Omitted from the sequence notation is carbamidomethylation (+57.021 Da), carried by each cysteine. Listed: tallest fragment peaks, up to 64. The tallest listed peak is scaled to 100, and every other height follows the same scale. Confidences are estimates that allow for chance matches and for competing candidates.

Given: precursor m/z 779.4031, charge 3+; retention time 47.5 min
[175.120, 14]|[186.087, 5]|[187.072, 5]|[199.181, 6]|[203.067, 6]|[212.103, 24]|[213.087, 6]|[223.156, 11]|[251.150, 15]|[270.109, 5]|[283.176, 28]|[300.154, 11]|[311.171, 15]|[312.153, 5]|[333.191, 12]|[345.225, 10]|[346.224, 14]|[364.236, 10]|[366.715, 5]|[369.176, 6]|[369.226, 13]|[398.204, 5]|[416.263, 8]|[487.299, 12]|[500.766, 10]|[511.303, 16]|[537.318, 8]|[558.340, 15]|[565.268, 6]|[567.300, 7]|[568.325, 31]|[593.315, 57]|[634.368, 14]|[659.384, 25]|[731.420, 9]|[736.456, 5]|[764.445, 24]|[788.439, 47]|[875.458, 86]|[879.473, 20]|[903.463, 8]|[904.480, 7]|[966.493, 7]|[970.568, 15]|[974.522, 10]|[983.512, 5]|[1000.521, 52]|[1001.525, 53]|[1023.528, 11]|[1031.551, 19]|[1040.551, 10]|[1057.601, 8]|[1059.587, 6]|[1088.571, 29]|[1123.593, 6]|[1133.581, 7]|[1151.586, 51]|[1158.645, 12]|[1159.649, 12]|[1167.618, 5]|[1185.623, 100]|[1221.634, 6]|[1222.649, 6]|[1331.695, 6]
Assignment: HILFGPVDSGQPGGVSETAAAGLR
ID confidence: 99%
PTMs: none; Bonds covered: 19 of 23; Protein: Phosphoribosylformylglycinamidine cyclo-ligase (purM, Q0RUD2); Organism: Frankia alni; Observed mass: 2335.187 Da
Marked peaks: 1185.623 -> y13 | 875.458 -> y9 | 593.315 -> y13++ | 1151.586 -> b11 | 568.325 -> b5 | 1088.571 -> y12 | 659.384 -> y7 | 764.445 -> b7 | 212.103 -> int PGG | 879.473 -> b8 | 1031.551 -> y11 | 511.303 -> b4 | 311.171 -> int PGGV | 558.340 -> y6 | 251.150 -> b2 | 346.224 -> b3-H2O | 175.120 -> y1 | 333.191 -> b6++ | 487.299 -> y5 | 223.156 -> a2 | 1023.528 -> b10 | 345.225 -> y3 | 974.522 -> y10 | 364.236 -> b3 | 416.263 -> y4 | 1133.581 -> b11-H2O | 1123.593 -> a11 | 203.067 -> int DS | 369.176 -> int GPVD | 186.087 -> int GQ | 312.153 -> int PVD | 736.456 -> a7 | 398.204 -> int PGGVS | 1167.618 -> y13-H2O
Probably mixed in: GEIVTSPQTIATAIR, 2+, precursor 778.94. Ions: 187.072 -> b2 | 300.154 -> b3 | 970.568 -> y9 | 1057.601 -> y10 | 1158.645 -> y11

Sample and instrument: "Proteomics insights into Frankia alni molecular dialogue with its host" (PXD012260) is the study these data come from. The sample analysed here came from Frankia alni ACN14a. Sample details: strain: ACN14a. Proteolysis was carried out with trypsin. Acquisition instrument: Q Exactive.